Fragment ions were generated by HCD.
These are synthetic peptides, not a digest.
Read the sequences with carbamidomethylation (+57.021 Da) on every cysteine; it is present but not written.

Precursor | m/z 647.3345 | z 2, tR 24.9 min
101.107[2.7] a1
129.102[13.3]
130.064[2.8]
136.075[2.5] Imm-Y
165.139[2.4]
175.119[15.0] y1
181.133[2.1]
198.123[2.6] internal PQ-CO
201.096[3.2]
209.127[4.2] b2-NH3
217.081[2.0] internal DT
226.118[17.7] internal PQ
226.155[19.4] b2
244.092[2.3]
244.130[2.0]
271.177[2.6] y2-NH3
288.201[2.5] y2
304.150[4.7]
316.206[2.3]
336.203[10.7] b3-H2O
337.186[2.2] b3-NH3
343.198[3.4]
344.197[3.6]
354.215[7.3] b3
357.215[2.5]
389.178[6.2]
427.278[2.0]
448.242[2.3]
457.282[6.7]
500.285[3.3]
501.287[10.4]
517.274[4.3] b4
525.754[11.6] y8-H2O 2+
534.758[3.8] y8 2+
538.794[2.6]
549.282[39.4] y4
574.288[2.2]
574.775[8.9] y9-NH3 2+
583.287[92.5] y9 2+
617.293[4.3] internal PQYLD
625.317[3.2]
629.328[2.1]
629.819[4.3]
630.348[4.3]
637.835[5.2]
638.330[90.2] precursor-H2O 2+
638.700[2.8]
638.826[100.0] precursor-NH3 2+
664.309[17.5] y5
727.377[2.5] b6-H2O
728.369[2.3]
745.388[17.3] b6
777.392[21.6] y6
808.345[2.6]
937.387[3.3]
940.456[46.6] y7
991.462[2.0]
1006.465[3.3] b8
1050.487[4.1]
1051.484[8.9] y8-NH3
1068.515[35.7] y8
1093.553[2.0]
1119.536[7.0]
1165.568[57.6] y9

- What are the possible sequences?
  KPQYLDTCIR
ID confidence: 0.99